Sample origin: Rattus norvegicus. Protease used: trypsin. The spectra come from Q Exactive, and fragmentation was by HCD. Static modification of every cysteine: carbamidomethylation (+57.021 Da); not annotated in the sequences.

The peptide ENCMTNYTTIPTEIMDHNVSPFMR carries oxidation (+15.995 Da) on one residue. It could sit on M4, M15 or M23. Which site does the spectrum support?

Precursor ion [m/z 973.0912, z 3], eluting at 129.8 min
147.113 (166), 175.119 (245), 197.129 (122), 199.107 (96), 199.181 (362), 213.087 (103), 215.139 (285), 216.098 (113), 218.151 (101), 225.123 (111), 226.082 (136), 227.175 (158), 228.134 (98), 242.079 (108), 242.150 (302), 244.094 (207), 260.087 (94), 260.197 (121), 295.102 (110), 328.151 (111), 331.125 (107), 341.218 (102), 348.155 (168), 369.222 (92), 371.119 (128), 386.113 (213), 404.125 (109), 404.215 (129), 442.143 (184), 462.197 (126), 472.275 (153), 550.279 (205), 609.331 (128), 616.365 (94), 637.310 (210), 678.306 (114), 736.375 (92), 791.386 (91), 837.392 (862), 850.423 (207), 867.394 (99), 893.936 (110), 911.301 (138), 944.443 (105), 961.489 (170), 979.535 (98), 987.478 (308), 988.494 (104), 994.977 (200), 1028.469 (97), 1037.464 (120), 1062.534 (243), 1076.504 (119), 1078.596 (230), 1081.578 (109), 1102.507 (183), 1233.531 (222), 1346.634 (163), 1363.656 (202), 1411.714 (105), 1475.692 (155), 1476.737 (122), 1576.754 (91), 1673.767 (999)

With the modification at M4, the peptide reads ENCM[+15.9949]TNYTTIPTEIMDHNVSPFMR. Modification at M4 explains y14^2 at 837.392, y10 at 1233.531 and y14 at 1673.767; modification at M15 does not. For y14^2 at 837.392, y8 at 987.478 and y14 at 1673.767, M4 gives a match and placement on M23 gives none.

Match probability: 0.99
Matched peaks: 175.119: y1, 550.279: y4, 637.310: y5, 736.375: y6, 850.423: y7, 987.478: y8, 1102.507: y9, 1233.531: y10, 1346.634: y11, 1475.692: y12, 1576.754: y13, 1673.767: y14, 837.392: y14^2, 893.936: y15^2, 944.443: y16^2, 994.977: y17^2, 1076.504: y18^2, 244.094: b2, 404.125: b3, 226.082: b2-H2O, 386.113: b3-H2O, 911.301: b7-H2O, 216.098: a2, 197.129: int TI-H2O, 199.107: int PT, 215.139: int TI, 328.151: int PTE